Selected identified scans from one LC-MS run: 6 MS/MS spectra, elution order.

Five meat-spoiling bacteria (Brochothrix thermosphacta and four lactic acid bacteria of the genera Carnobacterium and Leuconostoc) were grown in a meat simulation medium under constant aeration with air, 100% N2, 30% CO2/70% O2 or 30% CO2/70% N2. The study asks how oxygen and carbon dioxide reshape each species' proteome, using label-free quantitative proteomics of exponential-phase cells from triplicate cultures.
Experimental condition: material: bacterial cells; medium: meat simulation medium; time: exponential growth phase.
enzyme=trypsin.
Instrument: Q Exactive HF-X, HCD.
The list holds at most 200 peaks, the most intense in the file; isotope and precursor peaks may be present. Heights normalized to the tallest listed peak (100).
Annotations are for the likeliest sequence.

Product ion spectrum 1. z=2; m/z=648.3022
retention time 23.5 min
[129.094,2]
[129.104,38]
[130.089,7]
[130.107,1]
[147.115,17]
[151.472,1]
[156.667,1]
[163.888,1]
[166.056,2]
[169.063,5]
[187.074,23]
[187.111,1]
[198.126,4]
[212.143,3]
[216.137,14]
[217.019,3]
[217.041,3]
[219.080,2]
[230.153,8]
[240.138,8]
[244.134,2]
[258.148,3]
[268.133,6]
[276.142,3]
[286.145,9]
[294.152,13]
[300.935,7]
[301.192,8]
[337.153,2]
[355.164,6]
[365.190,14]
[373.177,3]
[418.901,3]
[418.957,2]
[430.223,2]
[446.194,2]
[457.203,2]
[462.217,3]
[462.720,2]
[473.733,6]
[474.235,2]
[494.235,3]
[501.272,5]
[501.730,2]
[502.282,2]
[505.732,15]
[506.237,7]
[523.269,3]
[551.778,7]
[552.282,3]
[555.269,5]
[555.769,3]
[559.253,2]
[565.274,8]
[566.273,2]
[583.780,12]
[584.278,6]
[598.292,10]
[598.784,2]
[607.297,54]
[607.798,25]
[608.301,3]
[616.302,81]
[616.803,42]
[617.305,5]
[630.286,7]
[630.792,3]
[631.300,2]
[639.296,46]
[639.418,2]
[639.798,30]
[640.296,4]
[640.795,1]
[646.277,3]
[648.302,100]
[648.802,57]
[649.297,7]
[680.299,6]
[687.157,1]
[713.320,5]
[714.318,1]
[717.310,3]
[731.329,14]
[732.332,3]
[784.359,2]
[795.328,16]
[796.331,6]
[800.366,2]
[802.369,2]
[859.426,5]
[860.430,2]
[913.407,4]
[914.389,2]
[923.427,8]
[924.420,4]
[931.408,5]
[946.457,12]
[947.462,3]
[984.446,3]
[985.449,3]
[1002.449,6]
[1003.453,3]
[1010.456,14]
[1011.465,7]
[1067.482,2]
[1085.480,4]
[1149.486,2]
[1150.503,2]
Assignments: y1 +K at 147.115, y2 +M(ox) at 294.152, y3 +A at 365.190, y4 +E at 494.235, y5 +A at 565.274, y6 +D at 680.299, y7 +D at 795.328, y8 +K at 923.427, y8++ at 462.217, y9 +S at 1010.456, y9++ at 505.732, y10++ +V at 555.269, y11++ +G at 583.780, b2 +EG at 187.074, b3 +V at 286.145, b4 +S at 373.177, b5 +K at 501.272, b6 +D at 616.302, b7 +D at 731.329, b8 +A at 802.369, b9 +E at 931.408, b10 +A at 1002.449, b10++ at 501.730, b11 +M(ox) at 1149.486, y1-H2O at 129.104, y1-NH3 at 130.089, y2-CH4SO at 230.153, y2-H2O at 276.142, y3-CH4SO at 301.192, y8-CH4SO at 859.426, y9-CH4SO at 946.457, y9-CH4SO++ at 473.733, y10-CH4SO++ at 523.269, y11-CH4SO++ at 551.778, b2-H2O at 169.063, b3-H2O at 268.133, b4-H2O at 355.164, b6-H2O at 598.292, b7-H2O at 713.320, b8-H2O at 784.359, b9-H2O at 913.407, b9-NH3 at 914.389, b9-H2O++ at 457.203, b10-H2O at 984.446, a3 at 258.148, precursor-H2O++ at 639.296, precursor++ at 648.302, internal VS at 187.111, internal SK-H2O at 198.126, internal SK at 216.137, internal KD at 244.134, internal SKDD at 446.194, y1-H2O M+1 at 130.107, y8++ M+1 at 462.720, y9-CH4SO++ M+1 at 474.235, y9++ M+1 at 506.237, y11-CH4SO++ M+1 at 552.282, y10++ M+1 at 555.769, y5 M+1 at 566.273, y11++ M+1 at 584.278, b6 M+1 at 617.305, precursor-H2O++ M+1 at 639.798, precursor-H2O++ M+2 at 640.296, precursor-H2O++ M+3 at 640.795, precursor++ M+1 at 648.802, b7-H2O M+1 at 714.318, b7 M+1 at 732.332, y7 M+1 at 796.331, y8-CH4SO M+1 at 860.430, y9-CH4SO M+1 at 947.462, b10-H2O M+1 at 985.449, b10 M+1 at 1003.453, y9 M+1 at 1011.465
Proposed peptides:
- EGVSKDDAEAM(ox)K [near certain]

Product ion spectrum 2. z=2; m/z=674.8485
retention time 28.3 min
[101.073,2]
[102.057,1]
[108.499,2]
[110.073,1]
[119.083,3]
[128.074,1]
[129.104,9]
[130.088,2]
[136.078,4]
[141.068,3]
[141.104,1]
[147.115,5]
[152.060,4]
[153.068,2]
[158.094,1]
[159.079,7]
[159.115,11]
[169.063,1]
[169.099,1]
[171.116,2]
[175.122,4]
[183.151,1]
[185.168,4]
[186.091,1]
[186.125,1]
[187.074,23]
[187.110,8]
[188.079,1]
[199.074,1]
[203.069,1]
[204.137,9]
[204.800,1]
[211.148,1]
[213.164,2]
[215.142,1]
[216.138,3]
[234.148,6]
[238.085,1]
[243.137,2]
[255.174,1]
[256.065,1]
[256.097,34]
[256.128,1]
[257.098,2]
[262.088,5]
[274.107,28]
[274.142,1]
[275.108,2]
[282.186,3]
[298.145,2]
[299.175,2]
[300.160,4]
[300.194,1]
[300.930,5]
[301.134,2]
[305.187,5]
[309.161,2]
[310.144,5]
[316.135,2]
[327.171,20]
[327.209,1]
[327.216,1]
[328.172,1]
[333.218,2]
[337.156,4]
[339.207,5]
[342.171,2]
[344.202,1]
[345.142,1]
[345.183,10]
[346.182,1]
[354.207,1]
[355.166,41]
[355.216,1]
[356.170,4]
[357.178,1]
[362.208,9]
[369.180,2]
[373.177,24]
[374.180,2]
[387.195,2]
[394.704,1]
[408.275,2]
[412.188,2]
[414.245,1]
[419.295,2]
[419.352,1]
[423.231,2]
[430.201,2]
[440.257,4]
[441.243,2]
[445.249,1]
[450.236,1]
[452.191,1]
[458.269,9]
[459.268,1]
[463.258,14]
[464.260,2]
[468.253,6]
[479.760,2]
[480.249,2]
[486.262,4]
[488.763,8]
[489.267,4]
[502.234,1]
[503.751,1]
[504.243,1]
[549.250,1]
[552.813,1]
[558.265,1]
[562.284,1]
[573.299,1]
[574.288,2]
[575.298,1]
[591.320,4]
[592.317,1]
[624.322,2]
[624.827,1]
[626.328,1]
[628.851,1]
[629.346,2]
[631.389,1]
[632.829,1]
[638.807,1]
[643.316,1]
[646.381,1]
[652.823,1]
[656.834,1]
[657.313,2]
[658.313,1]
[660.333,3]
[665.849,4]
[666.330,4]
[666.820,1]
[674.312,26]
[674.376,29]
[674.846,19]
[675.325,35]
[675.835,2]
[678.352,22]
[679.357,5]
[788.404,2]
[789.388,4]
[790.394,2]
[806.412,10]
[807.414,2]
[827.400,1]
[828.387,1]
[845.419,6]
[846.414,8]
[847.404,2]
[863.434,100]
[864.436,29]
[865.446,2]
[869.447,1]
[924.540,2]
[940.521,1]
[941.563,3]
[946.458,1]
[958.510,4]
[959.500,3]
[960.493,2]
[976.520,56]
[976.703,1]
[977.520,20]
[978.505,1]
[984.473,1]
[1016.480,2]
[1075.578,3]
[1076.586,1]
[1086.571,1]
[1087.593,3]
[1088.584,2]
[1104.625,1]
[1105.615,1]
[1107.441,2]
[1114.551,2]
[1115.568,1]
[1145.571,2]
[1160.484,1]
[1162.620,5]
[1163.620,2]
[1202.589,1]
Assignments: y1 +K at 147.115, y2 +G at 204.137, y3 +T at 305.187, y4 +G at 362.208, y5 +T at 463.258, y6 +Q at 591.320, y7 +S at 678.352, y8 +Q at 806.412, y9 +G at 863.434, y10 +I at 976.520, y10++ at 488.763, y12 +SV at 1162.620, b2 +GE at 187.074, b3 +S at 274.107, b4 +V at 373.177, b5 +I at 486.262, b13 at 1202.589, y1-H2O at 129.104, y1-NH3 at 130.088, y2-H2O at 186.125, y2-NH3 at 187.110, y4-H2O at 344.202, y4-NH3 at 345.183, y5-H2O at 445.249, y6-NH3 at 574.288, y8-H2O at 788.404, y8-NH3 at 789.388, y8-H2O++ at 394.704, y9-H2O at 845.419, y9-NH3 at 846.414, y10-H2O at 958.510, y10-NH3 at 959.500, y10-H2O++ at 479.760, y10-NH3++ at 480.249, b2-H2O at 169.063, b3-H2O at 256.097, b4-H2O at 355.166, b5-H2O at 468.253, a2 at 159.079, a5 at 458.269, precursor-H2O++ at 665.849, precursor-NH3++ at 666.330, precursor++ at 674.846, internal GQ-CO at 158.094, internal IG at 171.116, internal VI-CO at 185.168, internal GQ at 186.091, internal VI at 213.164, internal SVI-H2O at 282.186, internal IGQ at 299.175, internal SVI at 300.194, imm. Q at 101.073, imm. E at 102.057, b2 M+1 at 188.079, b3-H2O M+1 at 257.098, b3 M+1 at 275.108, b4-H2O M+1 at 356.170, b4 M+1 at 374.180, a5 M+1 at 459.268, y5 M+1 at 464.260, y10++ M+1 at 489.267, y6 M+1 at 592.317, y7 M+1 at 679.357, y8-NH3 M+1 at 790.394, y8 M+1 at 807.414, y9 M+1 at 864.436, y9 M+2 at 865.446, y10 M+1 at 977.520, y12 M+1 at 1163.620
Proposed peptides:
- GESVIGQSQTGTGK [near certain]

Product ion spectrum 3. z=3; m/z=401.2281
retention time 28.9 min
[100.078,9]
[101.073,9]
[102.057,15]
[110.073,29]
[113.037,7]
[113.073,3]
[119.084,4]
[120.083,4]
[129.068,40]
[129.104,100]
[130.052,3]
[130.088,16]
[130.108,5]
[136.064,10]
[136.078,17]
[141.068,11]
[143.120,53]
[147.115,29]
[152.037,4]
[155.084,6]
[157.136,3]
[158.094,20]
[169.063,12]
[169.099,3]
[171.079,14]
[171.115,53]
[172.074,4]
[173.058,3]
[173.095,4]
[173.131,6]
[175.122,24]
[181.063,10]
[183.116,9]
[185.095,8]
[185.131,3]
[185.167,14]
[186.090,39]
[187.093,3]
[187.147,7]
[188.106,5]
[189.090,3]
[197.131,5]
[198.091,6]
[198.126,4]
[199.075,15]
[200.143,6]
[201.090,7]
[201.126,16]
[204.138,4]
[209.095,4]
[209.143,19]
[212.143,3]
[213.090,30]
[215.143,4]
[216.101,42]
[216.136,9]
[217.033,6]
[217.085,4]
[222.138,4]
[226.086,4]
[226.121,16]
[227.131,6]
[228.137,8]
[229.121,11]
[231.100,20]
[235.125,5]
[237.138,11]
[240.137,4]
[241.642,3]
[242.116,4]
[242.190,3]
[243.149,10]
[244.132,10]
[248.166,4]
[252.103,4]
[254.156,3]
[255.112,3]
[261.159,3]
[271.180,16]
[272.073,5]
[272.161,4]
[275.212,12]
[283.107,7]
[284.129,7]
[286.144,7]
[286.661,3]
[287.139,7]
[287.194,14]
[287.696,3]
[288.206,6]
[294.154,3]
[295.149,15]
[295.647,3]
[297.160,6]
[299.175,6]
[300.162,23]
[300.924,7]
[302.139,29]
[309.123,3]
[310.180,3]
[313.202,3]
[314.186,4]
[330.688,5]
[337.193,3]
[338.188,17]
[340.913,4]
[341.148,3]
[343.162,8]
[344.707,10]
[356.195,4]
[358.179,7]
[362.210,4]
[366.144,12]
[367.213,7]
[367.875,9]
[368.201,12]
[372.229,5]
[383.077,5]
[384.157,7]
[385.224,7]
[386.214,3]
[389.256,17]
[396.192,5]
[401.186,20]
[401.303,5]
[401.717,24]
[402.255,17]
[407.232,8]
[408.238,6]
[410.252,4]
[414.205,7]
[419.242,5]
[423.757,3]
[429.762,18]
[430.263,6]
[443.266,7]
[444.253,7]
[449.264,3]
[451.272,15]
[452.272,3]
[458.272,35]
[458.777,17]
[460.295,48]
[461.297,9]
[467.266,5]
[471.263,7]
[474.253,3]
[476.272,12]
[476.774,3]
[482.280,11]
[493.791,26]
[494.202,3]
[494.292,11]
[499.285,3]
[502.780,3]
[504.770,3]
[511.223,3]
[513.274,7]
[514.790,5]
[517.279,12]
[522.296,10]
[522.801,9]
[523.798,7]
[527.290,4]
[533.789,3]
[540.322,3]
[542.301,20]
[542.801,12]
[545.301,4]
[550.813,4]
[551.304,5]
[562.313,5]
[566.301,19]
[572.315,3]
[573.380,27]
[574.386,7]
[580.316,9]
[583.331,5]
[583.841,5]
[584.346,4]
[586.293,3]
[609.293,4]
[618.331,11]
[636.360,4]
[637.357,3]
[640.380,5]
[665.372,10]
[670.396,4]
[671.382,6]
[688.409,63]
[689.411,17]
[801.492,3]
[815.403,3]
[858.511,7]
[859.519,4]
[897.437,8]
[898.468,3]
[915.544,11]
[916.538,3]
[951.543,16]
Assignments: y1 +K at 147.115, y2 +K at 275.212, y3 +N at 389.256, y4 +A at 460.295, y5 +L at 573.380, y5++ at 287.194, y6 +D at 688.409, y6++ at 344.707, y7 +I at 801.492, y8 +G at 858.511, y8++ at 429.762, y9 +G at 915.544, y9++ at 458.272, y10++ +A at 493.791, y11++ +N at 550.813, b2 +TN at 216.101, b3 +A at 287.139, y1-H2O at 129.104, y1-NH3 at 130.088, y3-NH3 at 372.229, y4-NH3 at 443.266, y4-NH3++ at 222.138, y6-H2O at 670.396, y6-NH3 at 671.382, y9-H2O++ at 449.264, y11-NH3++ at 542.301, b2-H2O at 198.091, b2-NH3 at 199.075, b5-NH3 at 384.157, a2 at 188.106, internal AGG at 186.090, internal GGI at 228.137, internal GID at 286.144, internal LAN at 299.175, internal DLA at 300.162, internal ANK at 314.186, internal DLAN at 414.205, y1-H2O M+1 at 130.108, internal AGG M+1 at 187.093, y5++ M+1 at 287.696, y8++ M+1 at 430.263, y9++ M+1 at 458.777, y4 M+1 at 461.297, y10++ M+1 at 494.292, y11-NH3++ M+1 at 542.801, y5 M+1 at 574.386, y6 M+1 at 689.411, y8 M+1 at 859.519
Proposed peptides:
- TNAGGIDLANKK [near certain]

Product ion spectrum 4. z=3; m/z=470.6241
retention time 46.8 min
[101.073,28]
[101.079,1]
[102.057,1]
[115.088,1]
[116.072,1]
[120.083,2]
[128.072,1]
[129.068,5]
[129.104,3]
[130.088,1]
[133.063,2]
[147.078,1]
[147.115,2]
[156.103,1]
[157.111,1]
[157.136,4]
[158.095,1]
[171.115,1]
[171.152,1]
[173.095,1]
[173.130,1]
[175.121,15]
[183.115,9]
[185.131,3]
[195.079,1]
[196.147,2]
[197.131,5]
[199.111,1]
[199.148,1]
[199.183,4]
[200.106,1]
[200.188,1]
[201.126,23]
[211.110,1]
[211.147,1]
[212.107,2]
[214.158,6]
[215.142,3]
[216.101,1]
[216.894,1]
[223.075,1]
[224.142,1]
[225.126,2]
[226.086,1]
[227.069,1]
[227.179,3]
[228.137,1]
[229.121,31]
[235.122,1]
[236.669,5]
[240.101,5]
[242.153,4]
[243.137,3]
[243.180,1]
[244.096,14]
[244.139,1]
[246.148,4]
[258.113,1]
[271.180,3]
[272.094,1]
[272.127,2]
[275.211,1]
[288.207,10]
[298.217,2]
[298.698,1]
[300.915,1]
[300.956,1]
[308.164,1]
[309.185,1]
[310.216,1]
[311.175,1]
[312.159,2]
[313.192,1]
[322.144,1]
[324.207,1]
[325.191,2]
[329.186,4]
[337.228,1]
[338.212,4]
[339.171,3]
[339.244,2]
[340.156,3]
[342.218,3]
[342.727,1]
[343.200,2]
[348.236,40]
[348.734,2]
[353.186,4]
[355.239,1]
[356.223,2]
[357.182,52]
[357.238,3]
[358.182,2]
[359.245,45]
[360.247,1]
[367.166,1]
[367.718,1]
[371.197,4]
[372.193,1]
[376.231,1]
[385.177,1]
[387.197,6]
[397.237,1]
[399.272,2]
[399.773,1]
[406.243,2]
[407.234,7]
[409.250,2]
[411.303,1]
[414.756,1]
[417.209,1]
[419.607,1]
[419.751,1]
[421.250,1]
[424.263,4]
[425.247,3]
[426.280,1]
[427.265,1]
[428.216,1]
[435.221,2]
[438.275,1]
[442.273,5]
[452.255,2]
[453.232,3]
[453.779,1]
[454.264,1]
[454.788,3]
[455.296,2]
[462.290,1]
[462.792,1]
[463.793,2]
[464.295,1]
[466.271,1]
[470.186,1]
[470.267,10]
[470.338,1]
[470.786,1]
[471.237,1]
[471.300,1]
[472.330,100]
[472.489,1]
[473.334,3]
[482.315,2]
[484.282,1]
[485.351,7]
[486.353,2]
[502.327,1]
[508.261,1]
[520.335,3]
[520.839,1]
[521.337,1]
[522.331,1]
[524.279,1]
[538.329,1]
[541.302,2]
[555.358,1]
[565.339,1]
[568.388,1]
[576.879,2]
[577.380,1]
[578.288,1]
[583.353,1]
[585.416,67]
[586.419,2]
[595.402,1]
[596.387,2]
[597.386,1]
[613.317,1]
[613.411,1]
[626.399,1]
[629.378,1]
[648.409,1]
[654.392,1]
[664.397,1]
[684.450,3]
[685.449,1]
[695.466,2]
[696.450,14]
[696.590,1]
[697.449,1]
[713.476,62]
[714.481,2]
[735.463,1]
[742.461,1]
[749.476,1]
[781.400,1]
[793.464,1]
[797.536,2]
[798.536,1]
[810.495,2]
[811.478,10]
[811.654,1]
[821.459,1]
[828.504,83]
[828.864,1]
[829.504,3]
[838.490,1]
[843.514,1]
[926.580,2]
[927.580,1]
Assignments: y1 +K at 147.115, y2 +K at 275.211, y4 +PL at 485.351, y4++ at 243.180, y5 +Q at 613.411, y6 +A at 684.450, y6++ at 342.727, y7 +L at 797.536, y7++ at 399.272, y8 +E at 926.580, y8++ at 463.793, y9++ +L at 520.335, y10++ +L at 576.879, b2 +EQ at 258.113, b3 +L at 371.197, b4 +L at 484.282, y1-H2O at 129.104, y1-NH3 at 130.088, y5-NH3 at 596.387, y5-NH3++ at 298.698, y8-H2O++ at 454.788, b2-H2O at 240.101, b3-H2O at 353.186, b4-H2O at 466.271, a1 at 102.057, a3 at 343.200, imm. Q at 101.073, y7++ M+1 at 399.773, y8++ M+1 at 464.295, y4 M+1 at 486.353, y9++ M+1 at 520.839, y9++ M+2 at 521.337, y10++ M+1 at 577.380, y5-NH3 M+1 at 597.386, y6 M+1 at 685.449, y7 M+1 at 798.536, y8 M+1 at 927.580
Proposed peptides:
- EQLLELAQPLKK [very likely]
Probably co-isolated: IDQIIALR/2 at m/z 471.30, with y1 at 175.121, b2 at 229.121, y2 at 288.207, b3 at 357.182, y3 at 359.245, b4 at 470.267, y4 at 472.330, b5 at 583.353, y5 at 585.416, b6 at 654.392, y6 at 713.476, y7 at 828.504

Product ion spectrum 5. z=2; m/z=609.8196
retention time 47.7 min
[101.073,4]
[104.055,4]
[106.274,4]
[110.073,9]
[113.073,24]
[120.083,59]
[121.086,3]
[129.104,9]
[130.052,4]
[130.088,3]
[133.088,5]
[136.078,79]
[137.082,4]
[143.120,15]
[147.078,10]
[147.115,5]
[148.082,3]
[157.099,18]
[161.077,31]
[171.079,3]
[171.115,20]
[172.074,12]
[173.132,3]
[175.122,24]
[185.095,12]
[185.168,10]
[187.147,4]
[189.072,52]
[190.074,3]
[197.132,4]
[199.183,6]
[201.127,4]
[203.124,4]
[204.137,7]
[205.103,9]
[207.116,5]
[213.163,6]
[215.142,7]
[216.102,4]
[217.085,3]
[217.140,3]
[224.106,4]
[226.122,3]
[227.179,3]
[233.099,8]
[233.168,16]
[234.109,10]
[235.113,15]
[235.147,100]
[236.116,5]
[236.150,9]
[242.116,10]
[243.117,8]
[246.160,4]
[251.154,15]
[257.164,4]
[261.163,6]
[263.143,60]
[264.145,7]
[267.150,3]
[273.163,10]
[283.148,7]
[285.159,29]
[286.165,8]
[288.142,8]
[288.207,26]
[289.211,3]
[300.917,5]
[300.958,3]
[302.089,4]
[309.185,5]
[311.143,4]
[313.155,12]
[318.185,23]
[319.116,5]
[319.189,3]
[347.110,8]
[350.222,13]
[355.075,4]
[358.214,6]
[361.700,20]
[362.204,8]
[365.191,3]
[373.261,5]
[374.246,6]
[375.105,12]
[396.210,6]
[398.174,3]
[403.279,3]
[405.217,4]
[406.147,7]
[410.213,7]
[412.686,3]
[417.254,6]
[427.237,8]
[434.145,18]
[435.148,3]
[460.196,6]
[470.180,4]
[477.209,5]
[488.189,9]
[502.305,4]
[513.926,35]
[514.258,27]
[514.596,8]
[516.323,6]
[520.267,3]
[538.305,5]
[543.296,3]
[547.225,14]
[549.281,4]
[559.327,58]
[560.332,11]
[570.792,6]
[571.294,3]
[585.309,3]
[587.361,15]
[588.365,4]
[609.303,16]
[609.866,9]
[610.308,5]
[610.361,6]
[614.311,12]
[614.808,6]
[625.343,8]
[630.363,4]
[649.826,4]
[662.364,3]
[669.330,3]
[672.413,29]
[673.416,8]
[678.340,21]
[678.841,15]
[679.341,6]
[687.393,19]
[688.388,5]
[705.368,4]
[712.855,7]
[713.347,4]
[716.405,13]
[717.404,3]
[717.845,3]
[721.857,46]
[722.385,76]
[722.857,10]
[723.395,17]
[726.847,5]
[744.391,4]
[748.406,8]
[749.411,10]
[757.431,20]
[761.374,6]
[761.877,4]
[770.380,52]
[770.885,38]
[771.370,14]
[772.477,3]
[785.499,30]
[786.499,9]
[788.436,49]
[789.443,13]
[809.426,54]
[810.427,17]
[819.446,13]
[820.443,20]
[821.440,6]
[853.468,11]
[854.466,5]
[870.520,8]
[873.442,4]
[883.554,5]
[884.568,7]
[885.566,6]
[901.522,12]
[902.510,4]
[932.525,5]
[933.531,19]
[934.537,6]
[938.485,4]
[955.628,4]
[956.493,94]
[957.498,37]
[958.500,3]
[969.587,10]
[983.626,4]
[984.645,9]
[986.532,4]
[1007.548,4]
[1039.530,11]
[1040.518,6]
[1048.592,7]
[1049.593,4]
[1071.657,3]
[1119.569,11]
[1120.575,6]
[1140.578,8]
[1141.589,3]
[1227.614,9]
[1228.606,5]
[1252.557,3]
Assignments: y1 +R at 175.122, y4 +YLS at 538.305, y5 +S at 625.343, y6 +P at 722.385, y6++ at 361.700, y7 +S at 809.426, y7++ at 405.217, y8 +F at 956.493, y9 +Y at 1119.569, b2 +VY at 263.143, b3 +F at 410.213, y3-NH3 at 358.214, y6-NH3 at 705.368, y7-H2O++ at 396.210, y8-H2O at 938.485, a2 at 235.147, internal YFS at 398.174, imm. F at 120.083, imm. Y at 136.078, imm. F M+1 at 121.086, imm. Y M+1 at 137.082, a2 M+1 at 236.150, b2 M+1 at 264.145, y6++ M+1 at 362.204, y6 M+1 at 723.395, y7 M+1 at 810.427, y8 M+1 at 957.498, y8 M+2 at 958.500, y9 M+1 at 1120.575
Proposed peptides:
- VYFSPSYLSR [near certain]
Probably co-isolated: VAFITGAGQGIGK/2 at m/z 609.85, with y1 at 147.115, b2 at 171.115, y2 at 204.137, b3 at 318.185, y4 at 374.246, y5 at 502.305, y6 at 559.327, y7 at 630.363, y8 at 687.393, b8 at 717.404, y9 at 788.436, y10 at 901.522, y11 at 1048.592

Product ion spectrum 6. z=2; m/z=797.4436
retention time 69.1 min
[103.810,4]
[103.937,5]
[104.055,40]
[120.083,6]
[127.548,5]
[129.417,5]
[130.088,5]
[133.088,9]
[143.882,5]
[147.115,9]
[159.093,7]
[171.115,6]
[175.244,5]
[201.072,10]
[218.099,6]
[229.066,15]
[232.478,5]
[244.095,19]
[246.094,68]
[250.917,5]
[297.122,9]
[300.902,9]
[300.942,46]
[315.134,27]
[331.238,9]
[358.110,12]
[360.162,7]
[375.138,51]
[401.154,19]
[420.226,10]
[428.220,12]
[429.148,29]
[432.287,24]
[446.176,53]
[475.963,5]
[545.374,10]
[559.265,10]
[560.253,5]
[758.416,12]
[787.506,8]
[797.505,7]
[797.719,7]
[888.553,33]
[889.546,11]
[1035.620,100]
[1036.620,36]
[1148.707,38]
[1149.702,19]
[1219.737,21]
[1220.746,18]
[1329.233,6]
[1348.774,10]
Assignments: y1 +K at 147.115, y3 +AI at 331.238, y4 +T at 432.287, y5 +L at 545.374, y7 +EI at 787.506, y8 +T at 888.553, y9 +F at 1035.620, y10 +I at 1148.707, y11 +A at 1219.737, b2 +MN at 246.094, b3 +E at 375.138, b4 +A at 446.176, b5 +I at 559.265, y1-NH3 at 130.088, b2-NH3 at 229.066, b3-NH3 at 358.110, b4-NH3 at 429.148, a2 at 218.099, internal NE at 244.095, internal NEA-H2O at 297.122, internal NEA at 315.134, internal NEAI at 428.220, imm. M at 104.055, imm. F at 120.083, y9 M+1 at 1036.620, y10 M+1 at 1149.702, y11 M+1 at 1220.746
Proposed peptides:
- MNEAIFTEILTAIK [near certain]